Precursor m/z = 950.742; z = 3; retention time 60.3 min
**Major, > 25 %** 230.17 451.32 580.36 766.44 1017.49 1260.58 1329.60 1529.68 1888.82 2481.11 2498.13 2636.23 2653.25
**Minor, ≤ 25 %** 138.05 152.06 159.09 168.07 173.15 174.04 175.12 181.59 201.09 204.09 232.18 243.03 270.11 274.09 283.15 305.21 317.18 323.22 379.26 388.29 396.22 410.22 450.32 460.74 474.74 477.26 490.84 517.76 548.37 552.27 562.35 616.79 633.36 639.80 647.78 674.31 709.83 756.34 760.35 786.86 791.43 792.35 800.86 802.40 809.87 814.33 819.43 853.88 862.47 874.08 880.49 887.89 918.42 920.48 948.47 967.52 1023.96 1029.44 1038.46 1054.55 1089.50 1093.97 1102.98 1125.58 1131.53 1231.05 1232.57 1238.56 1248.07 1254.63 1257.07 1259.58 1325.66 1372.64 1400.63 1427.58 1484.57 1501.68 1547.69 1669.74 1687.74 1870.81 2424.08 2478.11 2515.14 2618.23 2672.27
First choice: [+304.2071]-GDRGEES[+79.9663]NES[+79.9663]AEASSNWEK[+304.2071] [99%]
Modified residues: a TMTpro tag on the N-terminus, phosphorylation on S7, phosphorylation on S10 and a TMTpro tag on K19; Molecular formula: C98[13C]14H176N28[15N]4O50P2; Bonds covered: 13 of 18; Taxon: Mus musculus; Precursor neutral mass: 2849.204 Da; Order not shown by the fragments: G1-D2, G4-E5, S7-S10
Fragment ions:
ion	m/z
imm(W)	159.09
cleaved tag	305.21
b3++	317.18
b5++	410.22
y1+	451.32
b6++	474.74
b2+	477.26
y2-H2O+	562.35
y2+	580.36
b3+	633.36
y3+	766.44
a5+	791.43
b5-NH3+	802.40
b12-H3PO4++	814.33
b5+	819.43
y4-H2O+	862.47
y4+	880.49
a6+	920.48
b6+	948.47
y5+	967.52
b7-H3PO4+	1017.49
y6+	1054.55
y7+	1125.58
b8-H3PO4+	1131.53
y8+	1254.63
b9-H3PO4+	1260.58
y9+	1325.66
b10-H3PO4+	1427.58

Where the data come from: The biological source of the sample is Mus musculus. Recorded for this sample: material: chondrocytes; extract: phosphopeptide enriched (Fe-NTA); fraction: 05. Digest: trypsin. Spectra were acquired on Orbitrap Fusion Lumos.